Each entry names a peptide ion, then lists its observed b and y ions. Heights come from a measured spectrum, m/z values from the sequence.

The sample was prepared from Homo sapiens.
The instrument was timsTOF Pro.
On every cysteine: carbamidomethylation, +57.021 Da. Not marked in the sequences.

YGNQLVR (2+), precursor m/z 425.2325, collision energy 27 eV
1. 686.3944;999 <y6>
2. 387.2714;303 <y3>
3. 515.3300;283 <y4>
4. 629.3729;274 <y5>
5. 274.1874;169 <y2>
6. 576.2776;159 <b5>
7. 463.1936;91 <b4>

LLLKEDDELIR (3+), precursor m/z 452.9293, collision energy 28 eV
1. 645.3566;999 <y5>
2. 530.3297;797 <y4>
3. 889.4261;744 <y7>
4. 509.2642;542 <y8^2+>
5. 401.2871;521 <y3>
6. 288.2030;452 <y2>
7. 565.8062;446 <y9^2+>
8. 760.3835;441 <y6>
9. 414.2291;409 <b7^2+>
10. 597.3970;303 <b5>
11. 1017.5211;250 <y8>
12. 712.4240;234 <b6>
13. 827.4509;218 <b7>

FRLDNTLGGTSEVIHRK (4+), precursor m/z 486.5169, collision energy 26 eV
1. 542.2989;999 <y10^2+>
2. 417.2609;704 <b3>
3. 440.2728;700 <y3>
4. 532.2878;531 <b4>
5. 652.4253;482 <y5>
6. 747.3784;461 <b6>
7. 868.4999;461 <y7>
8. 434.7536;458 <y7^2+>
9. 391.2376;454 <y6^2+>
10. 969.5476;423 <y8>
11. 646.3175;420 <b12^2+>
12. 598.8409;402 <y11^2+>
13. 303.2139;378 <y2>
14. 553.3569;340 <y4>
15. 646.3307;340 <b5>
16. 538.2802;316 <b10^2+>
17. 323.6690;298 <b5^2+>
18. 781.4679;291 <y6>
19. 485.2774;281 <y8^2+>
20. 513.7881;278 <y9^2+>
21. 304.1768;229 <b2>
22. 974.5054;198 <b9>
23. 860.4625;156 <b7>
24. 374.1928;66 <b6^2+>

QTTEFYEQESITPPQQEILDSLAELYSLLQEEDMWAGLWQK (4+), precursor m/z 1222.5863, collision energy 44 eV
1. 888.4727;999 <y7>
2. 770.3356;949 <b6>
3. 574.3348;885 <y4>
4. 702.3933;809 <y6>
5. 631.3562;771 <y5>
6. 1027.4368;708 <b8>
7. 461.2507;658 <y3>

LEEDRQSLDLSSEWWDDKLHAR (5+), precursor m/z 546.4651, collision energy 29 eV
1. 520.7672;999 <y8^2+>
2. 678.3282;943 <y10^2+>
3. 543.7567;879 <b9^2+>
4. 721.8442;842 <y11^2+>
5. 370.2141;759 <y6^2+>
6. 739.4210;657 <y6>
7. 1226.6066;657 <y9>
8. 1040.5272;555 <y8>
9. 771.3632;500 <b6>
10. 624.3940;453 <y5>
11. 383.2150;426 <y3>
12. 243.1339;379 <b2>
13. 854.4479;379 <y7>
14. 858.3952;204 <b7>

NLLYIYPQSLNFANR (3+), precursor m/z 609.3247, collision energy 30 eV
1. 523.7725;999 <y9^2+>
2. 617.3657;949 <b5>
3. 341.2183;799 <b3>
4. 605.3042;799 <y10^2+>
5. 821.4265;649 <y7>
6. 743.3779;599 <y12^2+>
7. 1046.5377;559 <y9>
8. 621.3104;470 <y5>
9. 507.2674;450 <y4>
10. 1209.6011;390 <y10>
11. 734.3944;320 <y6>
12. 949.4850;250 <y8>
13. 780.4291;220 <b6>
14. 504.2816;200 <b4>

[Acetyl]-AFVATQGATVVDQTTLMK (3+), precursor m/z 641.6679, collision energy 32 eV
1. 593.3327;999 <y5>
2. 935.4866;938 <y8>
3. 836.4182;882 <y7>
4. 532.2766;764 <b5>
5. 431.2289;564 <b4>
6. 1135.6028;463 <y10>
7. 278.1533;413 <y2>
8. 360.1918;413 <b3>
9. 361.1993;357 <y6^2+>
10. 660.3351;352 <b6>
11. 696.3636;340 <y13^2+>
12. 391.2374;329 <y3>
13. 261.1234;312 <b2>
14. 721.3913;285 <y6>
15. 492.2850;273 <y4>
16. 1263.6614;273 <y12>
17. 788.3937;246 <b8>
18. 717.3566;240 <b7>
19. 1206.6399;240 <y11>
20. 889.4414;128 <b9>
21. 1034.5551;50 <y9>

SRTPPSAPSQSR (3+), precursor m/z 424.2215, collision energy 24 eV
1. 390.2096;999 <y3>
2. 574.2944;711 <y5>
3. 626.3256;663 <b6>
4. 477.2416;605 <y4>
5. 244.1404;413 <b2>
6. 697.3628;346 <b7>

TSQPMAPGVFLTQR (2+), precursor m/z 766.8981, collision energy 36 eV
1. 917.5203;999 <y8>
2. 1216.6506;331 <y11>
3. 616.2759;278 <b6>
4. 404.2252;262 <y3>
5. 664.3777;212 <y5>
6. 545.2388;210 <b5>
7. 414.1983;136 <b4>
8. 770.3502;121 <b8>
9. 988.5574;116 <y9>
10. 303.1775;110 <y2>
11. 317.1456;102 <b3>
12. 1016.4870;99 <b10>
13. 763.4461;92 <y6>
14. 869.4186;84 <b9>
15. 1119.5979;81 <y10>
16. 713.3287;76 <b7>
17. 820.4676;65 <y7>
18. 517.3093;37 <y4>

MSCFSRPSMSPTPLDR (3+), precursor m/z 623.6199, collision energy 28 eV
1. 601.3304;999 <y5>
2. 745.8746;846 <y13^2+>
3. 825.8900;732 <y14^2+>
4. 500.2827;681 <y4>
5. 250.6450;585 <y4^2+>
6. 672.3405;585 <y12^2+>
7. 385.1596;528 <b6^2+>
8. 698.3832;458 <y6>
9. 785.4152;407 <y7>
10. 586.2383;369 <b10^2+>
11. 769.3120;235 <b6>
12. 1084.4373;216 <b9>
13. 869.4060;165 <y15^2+>

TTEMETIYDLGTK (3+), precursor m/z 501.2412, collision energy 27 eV
1. 696.3563;999 <y6>
2. 418.2660;699 <y4>
3. 332.1452;312 <b3>
4. 693.2760;300 <b6>
5. 809.4404;289 <y7>
6. 305.1819;269 <y3>
7. 248.1605;234 <y2>
8. 348.6818;217 <y6^2+>
9. 592.2283;217 <b5>
10. 533.2930;191 <y5>
11. 463.1857;156 <b4>
12. 910.4880;104 <y8>
13. 806.3600;101 <b7>

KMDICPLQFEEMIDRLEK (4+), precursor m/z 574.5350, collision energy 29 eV
1. 324.6458;999 <b5^2+>
2. 452.7497;957 <y7^2+>
3. 373.1722;932 <b6^2+>
4. 648.2844;814 <b5>
5. 719.3558;781 <y11^2+>
6. 824.4242;781 <y13^2+>
7. 545.3406;688 <y4>
8. 660.3675;655 <y5>
9. 858.4212;554 <b7>
10. 773.4516;529 <y6>
11. 655.3265;512 <y10^2+>
12. 1309.6456;487 <y10>
13. 1018.4950;462 <y16^2+>
14. 581.7922;420 <y9^2+>
15. 986.4798;336 <b8>
16. 904.4921;311 <y7>
17. 488.2537;302 <b4>
18. 1033.5347;76 <y8>

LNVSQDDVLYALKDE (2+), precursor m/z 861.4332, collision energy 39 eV
1. 575.3035;999 <y5>
2. 414.2347;554 <b4>
3. 327.2027;541 <b3>
4. 1218.6001;518 <b11>
5. 391.1823;505 <y3>
6. 542.2933;488 <b5>
7. 984.4996;475 <b9>
8. 772.3472;463 <b7>
9. 851.4509;427 <y7>
10. 871.4156;427 <b8>
11. 504.2664;415 <y4>
12. 1180.5732;409 <y10>
13. 738.3668;367 <y6>
14. 228.1343;337 <b2>
15. 1147.5630;307 <b10>
16. 1308.6318;307 <y11>
17. 1065.5463;150 <y9>